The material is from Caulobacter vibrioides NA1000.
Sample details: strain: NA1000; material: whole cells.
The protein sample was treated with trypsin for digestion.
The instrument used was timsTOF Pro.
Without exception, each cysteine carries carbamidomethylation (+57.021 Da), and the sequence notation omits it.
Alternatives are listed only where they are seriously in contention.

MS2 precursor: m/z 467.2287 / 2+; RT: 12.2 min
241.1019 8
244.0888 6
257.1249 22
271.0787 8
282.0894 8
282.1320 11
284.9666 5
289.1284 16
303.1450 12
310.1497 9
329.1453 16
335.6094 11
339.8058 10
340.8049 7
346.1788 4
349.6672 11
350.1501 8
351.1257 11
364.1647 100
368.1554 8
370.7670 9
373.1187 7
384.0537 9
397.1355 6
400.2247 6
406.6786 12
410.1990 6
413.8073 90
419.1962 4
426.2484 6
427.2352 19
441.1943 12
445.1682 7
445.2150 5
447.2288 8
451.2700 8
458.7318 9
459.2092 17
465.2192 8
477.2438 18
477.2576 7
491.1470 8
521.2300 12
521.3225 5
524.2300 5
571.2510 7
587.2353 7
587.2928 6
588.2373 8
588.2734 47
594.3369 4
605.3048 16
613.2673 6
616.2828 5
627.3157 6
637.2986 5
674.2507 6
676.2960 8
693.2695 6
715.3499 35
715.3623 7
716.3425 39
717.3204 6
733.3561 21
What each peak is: 364.1647 = y(3), 477.2438 = y(4), 605.3048 = y(5), 733.3561 = y(6), 329.1453 = b(3), 627.3157 = b(6), 588.2734 = y(5)-NH3, 716.3425 = y(6)-NH3
ID: AEQQIGCK
Conf.: 99%
Monoisotopic mass: 932.4386 Da
Error: +4.6 ppm
From protein: Uncharacterized protein (CCNA_02748, A0A0H3C9W7)
Residues: 22-29
Species: Caulobacter vibrioides
Neutral mass: 932.443 Da
Residues whose order the peaks leave open: A1-E2, C7-K8